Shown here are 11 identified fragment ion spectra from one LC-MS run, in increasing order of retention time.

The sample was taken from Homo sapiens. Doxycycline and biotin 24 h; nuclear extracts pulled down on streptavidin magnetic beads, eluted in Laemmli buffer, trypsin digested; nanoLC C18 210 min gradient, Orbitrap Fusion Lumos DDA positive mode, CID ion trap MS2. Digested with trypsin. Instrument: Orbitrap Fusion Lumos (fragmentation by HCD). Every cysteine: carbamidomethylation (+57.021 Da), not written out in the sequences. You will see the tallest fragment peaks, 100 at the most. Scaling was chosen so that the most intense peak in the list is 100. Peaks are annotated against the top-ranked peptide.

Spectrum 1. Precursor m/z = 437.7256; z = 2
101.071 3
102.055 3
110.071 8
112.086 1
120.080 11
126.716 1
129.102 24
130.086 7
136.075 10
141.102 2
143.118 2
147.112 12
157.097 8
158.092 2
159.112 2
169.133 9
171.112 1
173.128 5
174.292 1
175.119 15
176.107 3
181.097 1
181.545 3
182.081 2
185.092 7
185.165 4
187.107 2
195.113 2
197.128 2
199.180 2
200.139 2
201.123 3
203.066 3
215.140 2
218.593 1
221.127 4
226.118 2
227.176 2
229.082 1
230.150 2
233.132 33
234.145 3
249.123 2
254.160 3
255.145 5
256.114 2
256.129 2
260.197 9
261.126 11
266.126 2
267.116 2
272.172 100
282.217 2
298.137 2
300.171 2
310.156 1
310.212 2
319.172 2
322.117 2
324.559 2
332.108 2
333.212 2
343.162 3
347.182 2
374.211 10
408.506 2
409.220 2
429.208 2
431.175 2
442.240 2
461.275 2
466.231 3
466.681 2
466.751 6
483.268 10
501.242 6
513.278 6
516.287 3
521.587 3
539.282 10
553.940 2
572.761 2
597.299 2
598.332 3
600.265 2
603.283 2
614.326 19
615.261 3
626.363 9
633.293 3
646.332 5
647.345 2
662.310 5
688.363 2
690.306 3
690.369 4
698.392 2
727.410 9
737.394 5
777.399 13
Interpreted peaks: 112.086 imm(R-NH3), 158.092 y1-NH3, 175.119 y1, 197.128 b2-CH4SO, 233.132 a2, 254.160 y2-H2O, 255.145 y2-NH3, 261.126 b2, 272.172 y2, 310.212 b3-CH4SO, 343.162 internal IND, 374.211 b3, 501.242 y4, 539.282 b5-CH4SO, 597.299 y5-NH3, 603.283 b5, 614.326 y5, 727.410 y6
Peptide candidates:
1. M(ox)IINDPR	high, 98%
Elemental formula: C36H63N11O12S; Calculated mass: 873.4378 Da; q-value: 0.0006; From protein: Pre-mRNA-processing factor 40 homolog A (PRPF40A, O75400); Species: Homo sapiens

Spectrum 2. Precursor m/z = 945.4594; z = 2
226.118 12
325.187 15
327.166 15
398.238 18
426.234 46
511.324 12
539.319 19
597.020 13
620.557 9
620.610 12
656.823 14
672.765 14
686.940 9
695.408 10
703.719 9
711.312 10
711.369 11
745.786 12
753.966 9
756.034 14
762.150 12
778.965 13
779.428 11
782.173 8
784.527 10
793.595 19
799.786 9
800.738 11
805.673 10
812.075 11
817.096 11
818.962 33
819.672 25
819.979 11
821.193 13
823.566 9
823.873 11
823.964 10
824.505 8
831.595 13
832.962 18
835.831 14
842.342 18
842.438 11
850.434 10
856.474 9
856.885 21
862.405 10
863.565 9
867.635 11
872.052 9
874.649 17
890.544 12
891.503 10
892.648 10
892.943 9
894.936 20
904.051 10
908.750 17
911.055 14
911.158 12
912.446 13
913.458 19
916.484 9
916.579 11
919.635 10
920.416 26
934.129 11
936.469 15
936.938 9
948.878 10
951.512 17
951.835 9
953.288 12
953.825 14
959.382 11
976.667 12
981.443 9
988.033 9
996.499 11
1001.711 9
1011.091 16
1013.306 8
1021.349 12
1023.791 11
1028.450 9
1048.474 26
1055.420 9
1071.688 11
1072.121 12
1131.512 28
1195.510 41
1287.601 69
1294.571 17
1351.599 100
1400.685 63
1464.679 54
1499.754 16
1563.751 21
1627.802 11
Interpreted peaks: 325.187 internal PQV, 327.166 b3, 398.238 a4, 426.234 b4, 511.324 a5, 539.319 b5, 695.408 b7, 842.438 b8, 894.936 y17^2, 913.458 precursor-CH4SO^2, 920.416 y9, 936.938 precursor-NH3^2, 1048.474 y10, 1131.512 y11-CH4SO, 1195.510 y11, 1287.601 y13-CH4SO, 1294.571 y12, 1351.599 y13, 1400.685 y14-CH4SO, 1464.679 y14, 1499.754 y15-CH4SO, 1563.751 y15, 1627.802 y16-CH4SO
Peptide candidates:
1. TPQVIGVM(ox)QSQNSSAGNR	fairly high, 90%
Elemental formula: C75H128N26O29S; Calculated mass: 1888.9061 Da; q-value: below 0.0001; From protein: Cleavage and polyadenylation specificity factor subunit 4 (CPSF4, O95639); Species: Homo sapiens

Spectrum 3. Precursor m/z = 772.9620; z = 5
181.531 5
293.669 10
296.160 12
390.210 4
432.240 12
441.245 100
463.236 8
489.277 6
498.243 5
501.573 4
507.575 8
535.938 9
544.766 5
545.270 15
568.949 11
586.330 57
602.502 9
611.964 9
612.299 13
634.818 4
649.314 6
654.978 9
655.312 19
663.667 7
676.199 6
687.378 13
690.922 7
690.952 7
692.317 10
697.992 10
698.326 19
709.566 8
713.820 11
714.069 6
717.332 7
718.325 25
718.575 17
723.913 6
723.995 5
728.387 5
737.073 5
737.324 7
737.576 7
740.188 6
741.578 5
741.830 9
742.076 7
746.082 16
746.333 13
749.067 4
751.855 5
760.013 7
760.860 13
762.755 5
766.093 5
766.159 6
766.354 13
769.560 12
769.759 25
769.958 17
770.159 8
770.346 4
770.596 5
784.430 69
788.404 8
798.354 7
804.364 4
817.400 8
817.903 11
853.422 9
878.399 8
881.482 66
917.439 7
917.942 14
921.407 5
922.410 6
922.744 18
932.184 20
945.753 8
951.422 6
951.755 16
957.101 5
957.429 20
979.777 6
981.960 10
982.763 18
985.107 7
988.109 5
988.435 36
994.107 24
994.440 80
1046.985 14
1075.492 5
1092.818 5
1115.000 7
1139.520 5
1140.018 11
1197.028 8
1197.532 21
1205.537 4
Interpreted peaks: 293.669 y5^2, 296.160 internal PPT, 390.210 y3, 432.240 y8-H2O^2, 441.245 y8^2, 463.236 b8^2, 489.277 y4, 507.575 b13^3, 544.766 b9^2, 545.270 b14^3, 568.949 b15^3, 586.330 y5, 611.964 b16^3, 612.299 b16^3 13C, 654.978 b17^3, 655.312 b17^3 13C, 687.378 y6, 697.992 b18^3, 698.326 b18^3 13C, 751.855 b13-H2O^2, 760.013 b20^3, 760.860 b13^2, 769.560 precursor-NH3^5, 769.759 precursor-NH3^5 13C, 769.958 precursor-NH3^5 13C2, 770.159 precursor-NH3^5 13C3, 784.430 y7, 788.404 b7, 798.354 b21^3, 817.400 b14^2, 817.903 b14^2 13C, 881.482 y8, 917.439 b16^2, 917.942 b16^2 13C, 922.410 b24^3, 922.744 b24^3 13C, 951.422 b25^3, 951.755 b25^3 13C, 981.960 b17^2, 994.107 b26^3, 994.440 b26^3 13C, 1139.520 b20^2, 1140.018 b20^2 13C, 1197.028 b21^2, 1197.532 b21^2 13C
Peptide candidates:
1. NRPGLSYHYAHSHLAEEEGEDKEDSQPPTPVSQR	high, 99%
Elemental formula: C164H246N50O59; Calculated mass: 3859.7786 Da; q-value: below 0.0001; From protein: Zinc finger protein ubi-d4 (DPF2, Q92785); Species: Homo sapiens

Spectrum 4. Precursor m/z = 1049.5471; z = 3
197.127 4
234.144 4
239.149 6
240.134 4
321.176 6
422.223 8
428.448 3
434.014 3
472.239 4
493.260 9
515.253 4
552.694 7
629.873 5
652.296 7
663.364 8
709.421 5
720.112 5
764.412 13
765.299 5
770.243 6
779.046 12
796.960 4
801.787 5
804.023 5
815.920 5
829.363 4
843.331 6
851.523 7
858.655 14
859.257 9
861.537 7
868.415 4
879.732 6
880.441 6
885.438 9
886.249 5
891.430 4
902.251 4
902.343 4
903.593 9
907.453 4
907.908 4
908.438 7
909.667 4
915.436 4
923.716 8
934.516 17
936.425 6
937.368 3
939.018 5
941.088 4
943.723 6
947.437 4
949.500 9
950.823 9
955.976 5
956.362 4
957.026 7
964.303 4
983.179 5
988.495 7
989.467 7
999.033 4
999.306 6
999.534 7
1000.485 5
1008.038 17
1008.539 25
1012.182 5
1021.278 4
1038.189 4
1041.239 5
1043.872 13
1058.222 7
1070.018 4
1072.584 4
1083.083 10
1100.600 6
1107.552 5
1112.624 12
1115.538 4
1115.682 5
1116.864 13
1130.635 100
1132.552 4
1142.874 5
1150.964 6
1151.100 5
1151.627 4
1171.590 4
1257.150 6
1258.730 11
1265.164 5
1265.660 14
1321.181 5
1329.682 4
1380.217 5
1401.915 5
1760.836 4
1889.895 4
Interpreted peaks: 234.144 y2, 321.176 y3, 422.223 y4, 472.239 b5-H2O, 493.260 y5, 629.873 y13^2, 663.364 y7, 764.412 y8, 829.363 b8-NH3, 934.516 y10, 947.437 b9, 999.033 y21-H2O^2, 999.534 y21-NH3^2, 1000.485 b20-NH3^2, 1008.038 y21^2, 1008.539 y21^2 13C, 1043.872 precursor-NH3^3, 1100.600 y23^2, 1112.624 y12-H2O, 1115.538 b11-NH3, 1130.635 y12, 1132.552 b11, 1258.730 y13, 1265.164 y26^2, 1265.660 y26^2 13C, 1760.836 b18
Peptide candidates:
1. LSSTTQNNTGKPATSSANQKPVGLTGLATSSK	fairly high, 90%
Elemental formula: C130H224N40O50; Calculated mass: 3145.6215 Da; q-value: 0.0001; From protein: Integrator complex subunit 12 (INTS12, Q96CB8); Species: Homo sapiens

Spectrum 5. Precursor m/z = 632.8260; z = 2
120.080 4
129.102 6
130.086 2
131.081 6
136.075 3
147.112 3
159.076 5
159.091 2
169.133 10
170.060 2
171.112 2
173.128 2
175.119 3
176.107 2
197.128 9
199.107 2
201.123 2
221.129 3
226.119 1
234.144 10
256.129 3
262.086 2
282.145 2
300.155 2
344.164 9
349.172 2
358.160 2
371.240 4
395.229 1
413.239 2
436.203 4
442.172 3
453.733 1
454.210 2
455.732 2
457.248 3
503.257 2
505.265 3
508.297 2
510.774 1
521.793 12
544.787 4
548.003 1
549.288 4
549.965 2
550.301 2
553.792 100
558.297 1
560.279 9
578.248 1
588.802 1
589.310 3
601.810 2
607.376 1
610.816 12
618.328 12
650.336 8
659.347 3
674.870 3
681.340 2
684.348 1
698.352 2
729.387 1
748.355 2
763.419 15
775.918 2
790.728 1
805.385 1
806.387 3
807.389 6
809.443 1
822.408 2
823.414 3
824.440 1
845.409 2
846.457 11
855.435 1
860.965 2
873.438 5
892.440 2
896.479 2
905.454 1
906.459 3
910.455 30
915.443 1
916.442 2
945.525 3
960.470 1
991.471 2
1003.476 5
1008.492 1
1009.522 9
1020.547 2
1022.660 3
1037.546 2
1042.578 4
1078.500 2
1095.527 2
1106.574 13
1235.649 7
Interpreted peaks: 129.102 y1-H2O, 130.086 y1-NH3, 131.081 a2, 147.112 y1, 159.076 b2, 169.133 internal PV-CO, 173.128 internal LS-CO, 197.128 internal PV, 201.123 internal LS, 234.144 y2, 256.129 b3, 344.164 internal PVM(ox), 349.172 y3, 436.203 y4, 455.732 y8^2, 457.248 internal PVM(ox)L, 505.265 y9^2, 521.793 y10-CH4SO^2, 544.787 y10-H2O^2, 549.288 y5, 553.792 y10^2, 558.297 internal PVM(ox)LT, 589.310 y11^2, 650.336 y6, 698.352 b7-H2O, 763.419 y7, 846.457 y8-CH4SO, 892.440 y8-H2O, 910.455 y8, 945.525 y9-CH4SO, 1009.522 y9, 1042.578 y10-CH4SO, 1106.574 y10
Peptide candidates:
1. SAPVM(ox)LTLSDSK	high, 99%
Elemental formula: C53H93N13O20S; Calculated mass: 1263.6381 Da; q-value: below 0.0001; From protein: Retinoblastoma-binding protein 5 (RBBP5, Q15291); Species: Homo sapiens
Probable co-eluting peptide: FTPTTLPTSQNSIHPVR (3+), giving 175.119 y1, 371.240 y3, 508.297 y4, 1037.546 y9, 1235.649 y11

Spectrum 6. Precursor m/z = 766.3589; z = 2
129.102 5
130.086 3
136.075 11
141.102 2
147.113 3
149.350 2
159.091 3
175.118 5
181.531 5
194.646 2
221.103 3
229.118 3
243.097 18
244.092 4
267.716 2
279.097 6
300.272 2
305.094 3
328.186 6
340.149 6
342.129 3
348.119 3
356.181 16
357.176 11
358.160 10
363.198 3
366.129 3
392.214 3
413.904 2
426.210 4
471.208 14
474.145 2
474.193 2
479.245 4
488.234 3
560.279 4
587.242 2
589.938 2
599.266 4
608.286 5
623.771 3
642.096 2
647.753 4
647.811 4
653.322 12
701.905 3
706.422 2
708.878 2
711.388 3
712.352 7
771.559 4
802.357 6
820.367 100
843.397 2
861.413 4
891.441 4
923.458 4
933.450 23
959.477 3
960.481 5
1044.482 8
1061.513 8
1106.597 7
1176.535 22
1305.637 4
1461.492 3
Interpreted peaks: 129.102 y1-H2O, 130.086 y1-NH3, 147.113 y1, 229.118 internal LD, 243.097 b2, 244.092 internal DQ, 328.186 a3, 340.149 internal ELD-H2O, 342.129 internal PDE, 356.181 b3, 357.176 internal LDQ, 358.160 internal ELD, 392.214 y4, 471.208 b4, 479.245 y5, 599.266 b5, 608.286 y6, 712.352 b6, 802.357 y8-H2O, 820.367 y8, 933.450 y9, 1044.482 y10-NH3, 1061.513 y10, 1176.535 y11
Peptide candidates:
1. (ac)-AELDQLPDESSSAK	high, 99%
Elemental formula: C63H102N16O28; Calculated mass: 1530.7049 Da; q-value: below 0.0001; From protein: Protein lin-9 homolog (LIN9, Q5TKA1); Species: Homo sapiens

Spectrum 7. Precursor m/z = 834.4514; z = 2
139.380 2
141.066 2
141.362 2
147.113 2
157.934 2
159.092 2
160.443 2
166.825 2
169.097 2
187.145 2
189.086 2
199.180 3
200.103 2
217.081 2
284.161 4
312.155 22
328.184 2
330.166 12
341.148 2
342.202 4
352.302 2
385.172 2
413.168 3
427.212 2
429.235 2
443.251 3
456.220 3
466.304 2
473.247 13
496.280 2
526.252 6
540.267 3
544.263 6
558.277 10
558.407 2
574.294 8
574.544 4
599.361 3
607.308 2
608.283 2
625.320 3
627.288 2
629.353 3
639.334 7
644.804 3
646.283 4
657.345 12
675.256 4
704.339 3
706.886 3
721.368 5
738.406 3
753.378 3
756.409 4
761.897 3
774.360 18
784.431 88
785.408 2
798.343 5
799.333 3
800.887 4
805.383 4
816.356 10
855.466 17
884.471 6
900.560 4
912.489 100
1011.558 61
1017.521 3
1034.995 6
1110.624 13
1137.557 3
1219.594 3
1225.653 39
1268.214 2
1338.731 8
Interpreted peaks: 169.097 internal AP, 189.086 a2, 217.081 b2, 312.155 b3-H2O, 328.184 internal IDV, 330.166 b3, 342.202 internal IID, 443.251 b4, 456.220 y4-NH3, 473.247 y4, 540.267 b5-H2O, 558.277 b5, 574.294 y5, 629.353 a6, 639.334 b6-H2O, 657.345 b6, 738.406 b7-H2O, 756.409 b7, 784.431 y7, 855.466 y8, 884.471 b9, 912.489 y9, 1011.558 y10, 1110.624 y11, 1225.653 y12, 1338.731 y13
Peptide candidates:
1. DTIIDVVGAPLTPNSR	high, 99%
Elemental formula: C72H122N20O25; Calculated mass: 1666.8890 Da; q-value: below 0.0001; From protein: DNA methyltransferase 1-associated protein 1 (DMAP1, Q9NPF5); Species: Homo sapiens

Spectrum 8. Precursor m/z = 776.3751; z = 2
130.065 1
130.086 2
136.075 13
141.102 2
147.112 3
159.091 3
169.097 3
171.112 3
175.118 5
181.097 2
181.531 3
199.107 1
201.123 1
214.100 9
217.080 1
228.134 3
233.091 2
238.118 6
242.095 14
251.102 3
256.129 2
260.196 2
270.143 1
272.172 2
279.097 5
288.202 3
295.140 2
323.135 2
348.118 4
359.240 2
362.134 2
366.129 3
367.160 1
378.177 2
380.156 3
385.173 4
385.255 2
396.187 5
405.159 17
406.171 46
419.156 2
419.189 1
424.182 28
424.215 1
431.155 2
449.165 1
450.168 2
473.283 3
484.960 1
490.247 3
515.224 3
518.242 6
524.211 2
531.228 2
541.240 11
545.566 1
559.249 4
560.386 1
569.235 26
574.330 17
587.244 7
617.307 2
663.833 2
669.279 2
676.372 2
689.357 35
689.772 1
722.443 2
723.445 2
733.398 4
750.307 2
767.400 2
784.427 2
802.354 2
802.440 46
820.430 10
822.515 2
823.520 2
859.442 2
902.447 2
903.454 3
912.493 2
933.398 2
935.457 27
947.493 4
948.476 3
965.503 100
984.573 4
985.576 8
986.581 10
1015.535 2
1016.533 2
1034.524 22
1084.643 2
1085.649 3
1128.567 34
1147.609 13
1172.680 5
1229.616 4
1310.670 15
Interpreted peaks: 136.075 imm(Y), 171.112 internal PT-CO, 175.118 y1, 181.097 internal PT-H2O, 199.107 internal PT, 217.080 internal DT, 238.118 internal GPT-H2O, 256.129 internal GPT, 288.202 y2, 295.140 a4, 323.135 b4, 359.240 y3, 396.187 a5, 406.171 b5-H2O, 419.189 internal GPTY, 424.182 b5, 473.283 y4, 559.249 a6, 569.235 b6-H2O, 574.330 y5, 587.244 b6, 663.833 y11^2, 689.357 y6, 750.307 b7, 784.427 y7-H2O, 802.440 y7, 947.493 y8-H2O, 948.476 y8-NH3, 965.503 y8, 1128.567 y9, 1229.616 y10
Peptide candidates:
1. (pyro)-QGGPTYYIDTNALR	high, 99%
Elemental formula: C69H102N18O23; Calculated mass: 1550.7365 Da; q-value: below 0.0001; From protein: Actin-like protein 6A (ACTL6A, O96019); Species: Homo sapiens

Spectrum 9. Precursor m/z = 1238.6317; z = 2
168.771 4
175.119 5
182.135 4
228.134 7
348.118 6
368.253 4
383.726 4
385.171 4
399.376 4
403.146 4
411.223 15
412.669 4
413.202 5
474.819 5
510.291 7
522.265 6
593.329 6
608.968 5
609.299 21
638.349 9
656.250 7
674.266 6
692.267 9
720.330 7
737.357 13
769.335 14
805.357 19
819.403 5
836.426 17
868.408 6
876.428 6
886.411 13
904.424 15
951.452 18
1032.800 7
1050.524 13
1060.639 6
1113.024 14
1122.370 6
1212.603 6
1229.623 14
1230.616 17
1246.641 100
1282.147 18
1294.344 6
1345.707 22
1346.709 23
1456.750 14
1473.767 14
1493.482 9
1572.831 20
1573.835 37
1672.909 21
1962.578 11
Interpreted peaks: 228.134 internal VQ, 403.146 internal SGEE, 411.223 internal PVVD, 510.291 internal PVVDV, 522.265 y4, 609.299 y5, 638.349 internal PVVDVQ, 674.266 b7-H2O, 692.267 b7, 720.330 y6-NH3, 737.357 y6, 805.357 b8, 819.403 y7-NH3, 836.426 y7, 876.428 a9, 886.411 b9-H2O, 904.424 b9, 951.452 y8, 1050.524 y9, 1212.603 b12-H2O, 1229.623 precursor-H2O^2, 1230.616 b12, 1246.641 y11, 1345.707 y12, 1346.709 y12 13C, 1456.750 y13-NH3, 1473.767 y13, 1572.831 y14, 1573.835 y14 13C
Peptide candidates:
1. STTSGEELVVQVPVVDVQSNNFK	high, 99%
Elemental formula: C107H174N28O39; Calculated mass: 2475.2493 Da; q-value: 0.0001; From protein: Target of EGR1 protein 1 (TOE1, Q96GM8); Species: Homo sapiens

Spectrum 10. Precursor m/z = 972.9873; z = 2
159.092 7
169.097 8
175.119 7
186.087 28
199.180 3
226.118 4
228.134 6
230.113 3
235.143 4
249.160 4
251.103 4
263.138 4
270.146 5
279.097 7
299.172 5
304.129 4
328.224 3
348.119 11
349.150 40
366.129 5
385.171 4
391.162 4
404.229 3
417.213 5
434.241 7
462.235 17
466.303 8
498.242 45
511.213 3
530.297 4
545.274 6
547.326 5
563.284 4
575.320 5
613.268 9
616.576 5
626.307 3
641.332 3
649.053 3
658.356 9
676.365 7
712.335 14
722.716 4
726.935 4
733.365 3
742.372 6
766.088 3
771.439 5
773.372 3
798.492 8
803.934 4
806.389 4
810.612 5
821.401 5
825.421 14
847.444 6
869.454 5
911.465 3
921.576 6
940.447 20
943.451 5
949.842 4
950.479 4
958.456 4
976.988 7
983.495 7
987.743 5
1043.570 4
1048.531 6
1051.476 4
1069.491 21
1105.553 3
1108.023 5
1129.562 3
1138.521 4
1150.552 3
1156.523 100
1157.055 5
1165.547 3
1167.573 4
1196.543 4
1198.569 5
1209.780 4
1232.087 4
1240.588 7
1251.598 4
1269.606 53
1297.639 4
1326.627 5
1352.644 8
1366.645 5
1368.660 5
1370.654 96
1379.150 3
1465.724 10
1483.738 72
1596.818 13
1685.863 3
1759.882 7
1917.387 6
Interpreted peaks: 175.119 y1, 186.087 b2, 328.224 internal ILT, 349.150 b3, 434.241 a4, 462.235 b4, 498.242 y4, 547.326 a5, 575.320 b5, 613.268 y5, 626.307 y11-H2O^2, 658.356 b6-H2O, 676.365 b6, 712.335 y6, 733.365 y13-H2O^2, 742.372 y13^2, 771.439 b7-H2O, 821.401 b15^2, 825.421 y7, 940.447 y8, 1051.476 y9-H2O, 1069.491 y9, 1138.521 y10-H2O, 1156.523 y10, 1251.598 y11-H2O, 1269.606 y11, 1352.644 y12-H2O, 1370.654 y12, 1465.724 y13-H2O, 1483.738 y13, 1596.818 y14, 1759.882 y15
Peptide candidates:
1. GQYILTLSEDIVDGHER	high, 99%
Elemental formula: C84H133N23O30; Calculated mass: 1943.9589 Da; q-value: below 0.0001; From protein: Histone acetyltransferase KAT5 (KAT5, Q92993); Species: Homo sapiens

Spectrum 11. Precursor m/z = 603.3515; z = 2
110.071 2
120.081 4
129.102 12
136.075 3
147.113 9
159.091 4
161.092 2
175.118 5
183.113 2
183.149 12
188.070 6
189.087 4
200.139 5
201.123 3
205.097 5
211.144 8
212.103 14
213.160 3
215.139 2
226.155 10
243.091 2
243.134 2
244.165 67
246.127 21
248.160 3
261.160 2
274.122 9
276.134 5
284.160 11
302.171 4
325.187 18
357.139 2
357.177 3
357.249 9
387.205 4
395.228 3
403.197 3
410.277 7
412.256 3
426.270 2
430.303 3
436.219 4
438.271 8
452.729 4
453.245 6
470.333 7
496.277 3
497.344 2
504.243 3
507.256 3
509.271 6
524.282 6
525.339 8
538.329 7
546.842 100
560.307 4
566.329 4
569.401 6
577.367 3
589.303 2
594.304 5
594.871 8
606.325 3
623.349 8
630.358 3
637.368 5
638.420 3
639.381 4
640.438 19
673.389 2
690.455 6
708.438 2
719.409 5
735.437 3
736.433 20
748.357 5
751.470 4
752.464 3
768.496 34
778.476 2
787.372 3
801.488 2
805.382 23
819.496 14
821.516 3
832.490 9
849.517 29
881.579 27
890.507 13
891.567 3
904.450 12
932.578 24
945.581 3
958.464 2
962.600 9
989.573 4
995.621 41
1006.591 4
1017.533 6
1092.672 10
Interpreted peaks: 120.081 imm(F), 129.102 y1-H2O, 147.113 y1, 246.127 a2, 274.122 b2, 387.205 b3, 430.303 y4, 577.367 y5, 690.455 y6, 801.488 y7-H2O, 819.496 y7, 932.578 y8
Peptide candidates:
1. CLIEIFGILK	fairly high, 90%
Elemental formula: C57H96N12O14S; Calculated mass: 1204.6890 Da; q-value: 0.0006; From protein: AT-rich interactive domain-containing protein 1A (ARID1A, O14497); Species: Homo sapiens